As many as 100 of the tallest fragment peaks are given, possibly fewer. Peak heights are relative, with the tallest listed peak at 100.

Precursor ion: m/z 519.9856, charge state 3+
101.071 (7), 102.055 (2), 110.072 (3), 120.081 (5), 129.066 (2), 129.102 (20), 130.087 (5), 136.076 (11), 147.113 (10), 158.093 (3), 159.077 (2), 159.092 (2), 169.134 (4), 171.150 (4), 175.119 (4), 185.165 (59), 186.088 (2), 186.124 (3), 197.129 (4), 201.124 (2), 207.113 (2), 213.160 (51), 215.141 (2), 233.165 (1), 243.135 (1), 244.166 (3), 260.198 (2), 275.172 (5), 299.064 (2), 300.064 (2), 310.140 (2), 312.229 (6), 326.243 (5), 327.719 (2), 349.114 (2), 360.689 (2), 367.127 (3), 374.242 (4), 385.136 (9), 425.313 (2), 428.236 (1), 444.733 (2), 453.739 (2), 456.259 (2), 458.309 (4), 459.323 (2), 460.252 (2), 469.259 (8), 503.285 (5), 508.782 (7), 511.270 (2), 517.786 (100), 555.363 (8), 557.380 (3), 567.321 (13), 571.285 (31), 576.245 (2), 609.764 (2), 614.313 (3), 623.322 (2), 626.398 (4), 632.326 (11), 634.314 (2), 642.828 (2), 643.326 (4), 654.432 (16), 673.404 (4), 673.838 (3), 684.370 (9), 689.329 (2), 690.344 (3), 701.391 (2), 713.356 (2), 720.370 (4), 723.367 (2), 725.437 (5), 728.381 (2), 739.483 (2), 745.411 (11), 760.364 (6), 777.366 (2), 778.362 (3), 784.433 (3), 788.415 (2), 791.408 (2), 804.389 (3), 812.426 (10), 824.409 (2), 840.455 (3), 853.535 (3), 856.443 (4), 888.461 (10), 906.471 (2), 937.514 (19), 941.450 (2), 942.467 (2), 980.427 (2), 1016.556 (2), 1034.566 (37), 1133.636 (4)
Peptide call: LVLVVPPDHELAKK
Conf.: secure
Alternatives: -
Modified residues: none; Calculated monoisotopic mass: 1556.9290 Da; Intensity explained: 57%; Bond coverage: 8 of 13; Organism: Methanococcus maripaludis; Neutral mass: 1556.935 Da
Matched peaks:
y1	147.113
y6	725.437
y7	840.455
y8	937.514
y8++	469.259
y9	1034.566
y9++	517.786
y10	1133.636
y10++	567.321
y12++	673.404
b2	213.160
b3	326.243
b4	425.313
y1-H2O	129.102
y1-NH3	130.087
y8-H2O++	460.252
y9-H2O	1016.556
y9-H2O++	508.782
a2	185.165
internal-VP-CO	169.134
internal-VP	197.129
internal-EL-CO	215.141
internal-EL	243.135
internal-PPD	310.140
internal-VLV	312.229
internal-PPDHE	576.245
internal-PPDHEL	689.329
Imm-E	102.055
Imm-H	110.072
Another precursor seems to contribute: RLEGDLQIEEVGAK, charge 3, m/z 519.62; its peaks: y3 275.172, y4 374.242, b4 456.259, y5 503.285, b5 571.285, y6 632.326, b6 684.370, y7 745.411, b7 812.426

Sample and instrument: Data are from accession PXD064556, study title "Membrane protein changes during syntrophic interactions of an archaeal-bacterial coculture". The study covers Nitratidesulfovibrio vulgaris str. Hildenborough and Methanococcus maripaludis S2. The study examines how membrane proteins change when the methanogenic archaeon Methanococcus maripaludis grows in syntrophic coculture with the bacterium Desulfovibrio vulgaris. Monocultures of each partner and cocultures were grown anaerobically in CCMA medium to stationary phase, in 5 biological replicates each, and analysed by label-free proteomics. Conditions of this sample: treatment: monoculture; material: whole cells; medium: CCMA medium, anaerobic, 37 °C; time: stationary phase. Peptides were produced with trypsin as the protease. Run on Orbitrap Exploris 480, fragmented with HCD.